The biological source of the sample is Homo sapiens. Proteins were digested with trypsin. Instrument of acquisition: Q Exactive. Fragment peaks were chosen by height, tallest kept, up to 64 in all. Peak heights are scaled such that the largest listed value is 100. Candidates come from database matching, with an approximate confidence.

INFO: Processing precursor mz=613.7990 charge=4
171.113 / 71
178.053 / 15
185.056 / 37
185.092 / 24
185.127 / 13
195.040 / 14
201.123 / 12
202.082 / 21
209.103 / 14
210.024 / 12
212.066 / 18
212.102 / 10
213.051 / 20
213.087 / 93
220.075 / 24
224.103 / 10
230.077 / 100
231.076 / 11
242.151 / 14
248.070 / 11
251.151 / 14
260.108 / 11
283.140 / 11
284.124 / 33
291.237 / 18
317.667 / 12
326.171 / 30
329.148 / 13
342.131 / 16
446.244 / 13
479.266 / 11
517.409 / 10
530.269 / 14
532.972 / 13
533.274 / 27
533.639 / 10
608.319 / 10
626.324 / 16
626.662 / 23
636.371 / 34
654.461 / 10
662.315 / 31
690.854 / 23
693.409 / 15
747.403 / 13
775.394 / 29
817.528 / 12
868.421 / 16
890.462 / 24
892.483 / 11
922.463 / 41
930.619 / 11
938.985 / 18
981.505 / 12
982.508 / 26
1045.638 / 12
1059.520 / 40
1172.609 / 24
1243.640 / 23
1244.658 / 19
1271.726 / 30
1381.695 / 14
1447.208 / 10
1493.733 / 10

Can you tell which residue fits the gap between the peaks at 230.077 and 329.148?
The step is 99.071; valine (V) has residue mass 99.068 and matches it.

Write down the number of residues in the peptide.
It contains 23 residues.

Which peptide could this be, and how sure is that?
DNVC(+57.02)SPGGATIHALHFLESGGFR(+10.01)
Assignment confidence: 0.99

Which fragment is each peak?
y(1) +R(+10.01) at 185.127; y(4) +GGF at 446.244; y(5) +S at 533.274; y(6) +E at 662.315; y(7) +L at 775.394; y(8) +F at 922.463; y(9) +H at 1059.520; y(9)++ at 530.269; y(10) +L at 1172.609; y(11) +A at 1243.640; y(12)++ +H at 690.854; y(13)++ +I at 747.403; y(17)++ at 890.462; y(18)++ +P at 938.985; y(18)+++ at 626.324; y(19)++ +S at 982.508; b(2) +DN at 230.077; b(3) +V at 329.148; b(2)-H2O at 212.066; b(2)-NH3 at 213.051; a(2) at 202.082; internal SP at 185.092; internal HA at 209.103; internal PGG at 212.102; internal C(+57.02)S-CO at 220.075; internal C(+57.02)S at 248.070; internal IH at 251.151; internal VC(+57.02) at 260.108; internal PGGA at 283.140; y(18)+++ M+1 at 626.662

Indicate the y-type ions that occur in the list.
y1, y4, y5, y6, y7, y8, y9, y10, y11, y12, y13, y17, y18 and y19.